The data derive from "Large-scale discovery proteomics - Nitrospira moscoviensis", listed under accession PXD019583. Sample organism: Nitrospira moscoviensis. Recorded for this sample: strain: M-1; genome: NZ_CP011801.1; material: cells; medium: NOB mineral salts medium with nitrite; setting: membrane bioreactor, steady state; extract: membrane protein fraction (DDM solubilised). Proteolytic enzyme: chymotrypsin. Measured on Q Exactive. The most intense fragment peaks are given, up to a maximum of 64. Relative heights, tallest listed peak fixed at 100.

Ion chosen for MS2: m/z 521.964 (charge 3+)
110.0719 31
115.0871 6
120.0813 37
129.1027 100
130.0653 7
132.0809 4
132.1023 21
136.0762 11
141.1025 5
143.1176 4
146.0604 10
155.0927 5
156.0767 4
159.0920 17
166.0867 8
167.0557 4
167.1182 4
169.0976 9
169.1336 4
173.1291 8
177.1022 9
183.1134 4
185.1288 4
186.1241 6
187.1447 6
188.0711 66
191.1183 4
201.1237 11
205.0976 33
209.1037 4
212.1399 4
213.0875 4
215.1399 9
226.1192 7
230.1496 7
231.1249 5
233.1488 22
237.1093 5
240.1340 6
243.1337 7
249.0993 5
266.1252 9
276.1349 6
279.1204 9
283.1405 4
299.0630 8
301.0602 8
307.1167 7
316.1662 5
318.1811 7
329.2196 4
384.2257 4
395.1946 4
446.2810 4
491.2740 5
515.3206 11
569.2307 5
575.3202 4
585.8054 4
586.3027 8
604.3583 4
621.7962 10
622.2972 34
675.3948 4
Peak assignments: 132.10 y1; 233.15 y2; 186.12 b2; 446.28 b4; 575.32 b5; 215.14 y2-H2O; 169.10 b2-NH3; 316.17 b3-NH3; 120.08 F immonium
Rank 1: KGFLEEGNKTKVTL
Reliability: 0.90
Elemental formula: C70H118N18O22 | Theoretical neutral mass: 1562.8668 Da | Matched intensity: 17% | Bond coverage: 5 of 13 | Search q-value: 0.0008 | Protein's organism: Nitrospira moscoviensis | Order not shown by the fragments: K1-G2, F3-L4, E6-V12